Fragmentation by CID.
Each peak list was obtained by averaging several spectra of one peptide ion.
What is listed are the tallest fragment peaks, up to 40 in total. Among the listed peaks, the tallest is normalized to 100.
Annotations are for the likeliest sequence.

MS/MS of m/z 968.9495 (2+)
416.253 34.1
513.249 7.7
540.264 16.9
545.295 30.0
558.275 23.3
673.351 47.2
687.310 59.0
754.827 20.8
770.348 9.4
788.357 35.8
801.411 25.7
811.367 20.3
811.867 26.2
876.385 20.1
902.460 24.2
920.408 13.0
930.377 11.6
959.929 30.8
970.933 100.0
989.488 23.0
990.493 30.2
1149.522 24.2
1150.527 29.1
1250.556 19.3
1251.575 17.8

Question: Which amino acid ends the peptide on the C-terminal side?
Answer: It is arginine (R).

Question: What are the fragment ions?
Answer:
416.253 y(3) +QIR
545.295 y(4) +E
673.351 y(5) +Q
801.411 y(6) +Q
902.460 y(7) +T
989.488 y(8) +S
1149.522 y(9) +C[Carbamidomethyl]
1250.556 y(10) +T
754.827 y(12)(2+) +EE
811.367 y(13)(2+) +L
558.275 b(5)
687.310 b(6) +E
788.357 b(7) +T
540.264 b(5)-18
770.348 b(7)-18
930.377 b(8)-18
959.929 parent-18(2+)
811.867 y(13)(2+) M+1
1150.527 y(9) M+1
1251.575 y(10) M+1

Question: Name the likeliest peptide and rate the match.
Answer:
1. VSELEETC[Carbamidomethyl]STQQEQIR, probability 99%